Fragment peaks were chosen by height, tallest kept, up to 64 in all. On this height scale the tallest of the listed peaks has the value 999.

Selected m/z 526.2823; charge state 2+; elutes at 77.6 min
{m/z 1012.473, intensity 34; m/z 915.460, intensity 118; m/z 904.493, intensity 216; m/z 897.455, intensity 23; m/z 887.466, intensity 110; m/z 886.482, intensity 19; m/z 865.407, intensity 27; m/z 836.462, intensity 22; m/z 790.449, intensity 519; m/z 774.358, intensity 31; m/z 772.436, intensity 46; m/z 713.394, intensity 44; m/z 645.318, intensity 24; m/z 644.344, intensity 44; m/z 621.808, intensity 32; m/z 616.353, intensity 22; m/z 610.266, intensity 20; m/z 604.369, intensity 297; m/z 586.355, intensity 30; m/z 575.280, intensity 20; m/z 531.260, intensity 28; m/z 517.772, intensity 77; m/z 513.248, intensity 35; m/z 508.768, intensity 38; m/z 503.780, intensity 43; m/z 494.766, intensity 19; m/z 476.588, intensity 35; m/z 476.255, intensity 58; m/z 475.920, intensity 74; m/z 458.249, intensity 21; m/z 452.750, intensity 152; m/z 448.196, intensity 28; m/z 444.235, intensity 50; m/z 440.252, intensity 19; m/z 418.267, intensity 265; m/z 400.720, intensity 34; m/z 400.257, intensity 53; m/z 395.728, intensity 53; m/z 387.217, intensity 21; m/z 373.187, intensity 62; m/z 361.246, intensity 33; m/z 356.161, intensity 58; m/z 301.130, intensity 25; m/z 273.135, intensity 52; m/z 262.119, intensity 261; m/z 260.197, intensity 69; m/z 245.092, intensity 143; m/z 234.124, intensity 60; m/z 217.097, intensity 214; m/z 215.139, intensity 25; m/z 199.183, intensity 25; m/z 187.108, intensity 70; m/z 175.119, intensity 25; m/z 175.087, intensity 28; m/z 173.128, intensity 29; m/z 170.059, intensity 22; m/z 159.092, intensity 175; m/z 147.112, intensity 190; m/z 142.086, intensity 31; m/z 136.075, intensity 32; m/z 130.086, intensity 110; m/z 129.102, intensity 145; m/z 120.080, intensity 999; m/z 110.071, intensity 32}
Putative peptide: FNWK[Carboxymethyl]GTIK
Match confidence: 75%
Other candidates: none
Measured neutral mass: 1050.550 Da
Fragment matches:
{m/z 1012.473, intensity 34, id ?; m/z 915.460, intensity 118, id ?; m/z 904.493, intensity 216, id y7; m/z 897.455, intensity 23, id ?; m/z 887.466, intensity 110, id y7-NH3; m/z 886.482, intensity 19, id y7-H2O; m/z 865.407, intensity 27, id ?; m/z 836.462, intensity 22, id ?; m/z 790.449, intensity 519, id y6; m/z 774.358, intensity 31, id b6-H2O; m/z 772.436, intensity 46, id y6-H2O; m/z 713.394, intensity 44, id ?; m/z 645.318, intensity 24, id ?; m/z 644.344, intensity 44, id ?; m/z 621.808, intensity 32, id ?; m/z 616.353, intensity 22, id ?; m/z 610.266, intensity 20, id ?; m/z 604.369, intensity 297, id y5; m/z 586.355, intensity 30, id y5-H2O; m/z 575.280, intensity 20, id ?; m/z 531.260, intensity 28, id WK[Carboxymethyl]GT internal; m/z 517.772, intensity 77, id precursor-NH3²⁺; m/z 513.248, intensity 35, id ?; m/z 508.768, intensity 38, id ?; m/z 503.780, intensity 43, id ?; m/z 494.766, intensity 19, id ?; m/z 476.588, intensity 35, id ?; m/z 476.255, intensity 58, id ?; m/z 475.920, intensity 74, id ?; m/z 458.249, intensity 21, id ?; m/z 452.750, intensity 152, id y7²⁺; m/z 448.196, intensity 28, id b3; m/z 444.235, intensity 50, id y7-NH3²⁺; m/z 440.252, intensity 19, id ?; m/z 418.267, intensity 265, id y4; m/z 400.720, intensity 34, id ?; m/z 400.257, intensity 53, id y4-H2O; m/z 395.728, intensity 53, id y6²⁺; m/z 387.217, intensity 21, id y6-NH3²⁺; m/z 373.187, intensity 62, id WK[Carboxymethyl] internal; m/z 361.246, intensity 33, id y3; m/z 356.161, intensity 58, id ?; m/z 301.130, intensity 25, id NW internal; m/z 273.135, intensity 52, id NW-CO internal; m/z 262.119, intensity 261, id b2; m/z 260.197, intensity 69, id y2; m/z 245.092, intensity 143, id b2-NH3; m/z 234.124, intensity 60, id a2; m/z 217.097, intensity 214, id ?; m/z 215.139, intensity 25, id TI internal; m/z 199.183, intensity 25, id ?; m/z 187.108, intensity 70, id ?; m/z 175.119, intensity 25, id ?; m/z 175.087, intensity 28, id ?; m/z 173.128, intensity 29, id ?; m/z 170.059, intensity 22, id ?; m/z 159.092, intensity 175, id imm. W; m/z 147.112, intensity 190, id y1; m/z 142.086, intensity 31, id ?; m/z 136.075, intensity 32, id ?; m/z 130.086, intensity 110, id y1-NH3; m/z 129.102, intensity 145, id y1-H2O; m/z 120.080, intensity 999, id imm. F; m/z 110.071, intensity 32, id ?}

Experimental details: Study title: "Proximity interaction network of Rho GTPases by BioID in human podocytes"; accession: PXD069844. Organism of origin: Homo sapiens. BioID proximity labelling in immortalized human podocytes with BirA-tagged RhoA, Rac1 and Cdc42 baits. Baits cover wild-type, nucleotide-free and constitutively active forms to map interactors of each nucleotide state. Recorded for this sample: material: immortalized podocytes, streptavidin pulldown; treatment: BioID bait Rac1; genotype: nucleotide-free mutant. Digestion was done with trypsin. Recorded on Orbitrap Fusion.